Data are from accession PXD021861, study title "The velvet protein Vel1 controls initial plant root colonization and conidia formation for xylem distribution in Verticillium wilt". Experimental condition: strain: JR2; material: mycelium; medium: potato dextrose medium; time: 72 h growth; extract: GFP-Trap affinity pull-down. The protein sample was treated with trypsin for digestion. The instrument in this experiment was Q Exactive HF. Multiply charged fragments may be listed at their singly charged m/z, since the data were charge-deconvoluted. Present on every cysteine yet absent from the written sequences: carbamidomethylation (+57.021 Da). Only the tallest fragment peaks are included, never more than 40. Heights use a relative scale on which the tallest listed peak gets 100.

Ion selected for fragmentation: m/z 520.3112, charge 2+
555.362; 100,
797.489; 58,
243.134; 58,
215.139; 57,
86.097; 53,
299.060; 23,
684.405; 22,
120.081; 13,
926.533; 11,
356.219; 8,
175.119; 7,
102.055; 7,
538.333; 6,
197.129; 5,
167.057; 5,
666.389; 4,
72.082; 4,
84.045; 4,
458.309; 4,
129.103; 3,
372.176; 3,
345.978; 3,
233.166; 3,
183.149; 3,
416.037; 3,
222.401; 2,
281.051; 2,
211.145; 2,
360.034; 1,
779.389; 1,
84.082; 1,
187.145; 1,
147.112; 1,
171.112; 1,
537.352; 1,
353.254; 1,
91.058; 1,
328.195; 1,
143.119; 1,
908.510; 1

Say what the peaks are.
y5 = 555.362 | y7 = 797.489 | b2 = 243.134 | a2 = 215.139 | L/I immonium = 86.097 | y6 = 684.405 | y8 = 926.533 | b3 = 356.219 | y1 = 175.119 | E immonium = 102.055 | y5-NH3 = 538.333 | y6-H2O = 666.389 | E-H2O immonium = 84.045 | y4 = 458.309 | internal-ELE = 372.176 | internal-PL-CO = 183.149 | internal-PL = 211.145 | internal-LG = 171.112 | y3-NH3 = 328.195 | internal-LG-CO = 143.119

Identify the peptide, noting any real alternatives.
LELEPLGIR, 0.99